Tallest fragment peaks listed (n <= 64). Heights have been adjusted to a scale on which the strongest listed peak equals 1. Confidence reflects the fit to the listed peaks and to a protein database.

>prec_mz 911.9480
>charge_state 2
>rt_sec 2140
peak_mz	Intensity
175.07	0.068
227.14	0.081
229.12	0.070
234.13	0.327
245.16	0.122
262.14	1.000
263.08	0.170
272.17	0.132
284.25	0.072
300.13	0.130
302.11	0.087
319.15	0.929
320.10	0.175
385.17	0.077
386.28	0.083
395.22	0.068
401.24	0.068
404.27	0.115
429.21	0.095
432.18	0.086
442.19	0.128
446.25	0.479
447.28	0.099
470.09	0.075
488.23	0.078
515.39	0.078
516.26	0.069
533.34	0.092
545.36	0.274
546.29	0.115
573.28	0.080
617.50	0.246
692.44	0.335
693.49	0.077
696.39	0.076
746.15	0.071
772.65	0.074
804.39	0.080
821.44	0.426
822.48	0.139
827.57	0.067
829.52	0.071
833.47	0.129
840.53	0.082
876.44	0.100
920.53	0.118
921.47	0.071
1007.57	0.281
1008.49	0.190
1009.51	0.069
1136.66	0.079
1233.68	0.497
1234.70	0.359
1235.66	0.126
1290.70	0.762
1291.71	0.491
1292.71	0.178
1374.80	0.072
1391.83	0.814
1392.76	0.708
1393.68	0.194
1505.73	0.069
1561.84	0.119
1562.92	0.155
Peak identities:
446.25: y(5)
545.36: y(6)
692.44: y(7)
821.44: y(8)
920.53: y(9)
1007.57: y(10)
1136.66: y(11)
1233.68: y(12)
617.50: y(12)^2
1290.70: y(13)
1391.83: y(14)
696.39: y(14)^2
1561.84: y(16)
262.14: b(2)
319.15: b(3)
432.18: b(4)
533.34: b(5)
429.21: y(5)-NH3
804.39: y(8)-NH3
1374.80: y(14)-NH3
772.65: y(16)-H2O^2
245.16: b(2)-NH3
302.11: b(3)-NH3
515.39: b(5)-H2O
573.28: b(6)-NH3
234.13: a(2)
404.27: a(4)
447.28: y(5) isotope
546.29: y(6) isotope
693.49: y(7) isotope
822.48: y(8) isotope
921.47: y(9) isotope
1008.49: y(10) isotope
1234.70: y(12) isotope
1291.71: y(13) isotope
1392.76: y(14) isotope
Plausible peptides:
1. NFGITGPESVEFVGGNAK [99%]
Formula: C81H123N21O27; Calculated mass: 1821.8897 Da; Measured neutral mass: 1821.881 Da; Residues whose order the peaks leave open: N1-F2, G14-K18

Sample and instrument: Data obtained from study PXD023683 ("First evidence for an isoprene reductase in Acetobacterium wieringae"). Sample details: organism: enrichment culture (Acetobacterium wieringae and Comamonas sp.); material: cells; medium: H2/bicarbonate minimal medium; treatment: no isoprene; time: 10 days. The digesting enzyme was trypsin. Fragmentation: HCD; instrument: Orbitrap Fusion Lumos. Fragment tolerance: 0.5 m/z.